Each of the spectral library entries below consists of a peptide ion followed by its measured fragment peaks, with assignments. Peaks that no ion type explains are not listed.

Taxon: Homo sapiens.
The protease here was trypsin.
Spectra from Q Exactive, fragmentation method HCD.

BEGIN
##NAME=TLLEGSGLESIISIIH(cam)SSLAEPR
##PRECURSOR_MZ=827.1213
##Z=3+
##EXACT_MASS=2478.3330
M/Z	abundance	Ion
187.144	97	a2
215.139	100	b2
243.134	22	int(LE)
272.171	53	y2
300.156	10	int(LEG)
328.223	19	b3
472.253	5	y4
533.788	4	y9²⁺
633.848	9	y11²⁺
672.375	11	y6
690.389	13	y12²⁺
746.931	4	y13²⁺
759.397	26	y7
790.445	22	y14²⁺
854.960	23	y15²⁺
911.507	10	y16²⁺
940.021	27	y17²⁺
953.479	43	y8
983.540	13	y18²⁺
1003.044	5	y19-H2O²⁺
1003.550	8	y19-NH3²⁺
1012.057	36	y19²⁺
1066.565	32	y9
1076.575	24	y20²⁺
1133.106	15	y21²⁺
1179.651	12	y10
1266.690	39	y11
1379.773	30	y12
1579.868	8	y14
END
ID confidence: strong, 90%